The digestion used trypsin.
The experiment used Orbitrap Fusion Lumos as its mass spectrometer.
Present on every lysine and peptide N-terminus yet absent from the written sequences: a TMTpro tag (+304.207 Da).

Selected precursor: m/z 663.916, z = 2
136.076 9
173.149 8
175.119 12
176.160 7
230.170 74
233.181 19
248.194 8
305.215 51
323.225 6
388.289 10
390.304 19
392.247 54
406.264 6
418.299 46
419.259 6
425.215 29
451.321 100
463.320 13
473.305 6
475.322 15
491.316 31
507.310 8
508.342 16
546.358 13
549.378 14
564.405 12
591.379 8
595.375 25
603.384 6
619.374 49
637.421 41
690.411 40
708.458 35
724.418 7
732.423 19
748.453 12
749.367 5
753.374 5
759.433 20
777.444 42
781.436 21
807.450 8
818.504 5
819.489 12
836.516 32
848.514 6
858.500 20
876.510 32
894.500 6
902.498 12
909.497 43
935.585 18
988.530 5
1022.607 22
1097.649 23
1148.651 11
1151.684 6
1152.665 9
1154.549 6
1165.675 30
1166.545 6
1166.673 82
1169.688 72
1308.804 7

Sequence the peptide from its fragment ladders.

Taking the precursor at m/z 663.916 with its charge of 2+, we get a neutral mass of 1325.817 Da.

Start at 19.018 (water plus a proton) and follow the y series from the C-terminus:
y1 451.321: +432.303 = K(+304.21)
y3 637.421: +186.100 = possibly S + V (order not shown)
y4 708.458: +71.037 = A
y5 836.516: +128.058 = Q
y6 935.585: +99.069 = V
What remains between the final y ion and the whole peptide (MH+)? 391.24 = S with the terminal +304.21

b-ion series, N-terminus onward, starting at 1.007 (a proton):
b1 392.247: +391.240 = S with the terminal +304.21
b2 491.316: +99.069 = V
b3 619.374: +128.058 = Q
b4 690.411: +71.037 = A
b5 777.444: +87.033 = S
b6 876.510: +99.066 = V
The gap from the last b ion to the whole peptide (MH+, less water) is 432.30, which corresponds to K(+304.21)

Sequence matched: SVQASVK (theoretical mass 1325.816 Da).

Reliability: very strong, 99%
Peak annotations: y1 451.321, y3 637.421, y4 708.458, y5 836.516, y6 935.585, b1 392.247, b2 491.316, b3 619.374, b4 690.411, b5 777.444, b6 876.510, y5-H2O 818.504, y5-NH3 819.489, b2-H2O 473.305, b5-H2O 759.433, b6-H2O 858.500, a2 463.320, a3 591.379, a6 848.514, intact tag 305.215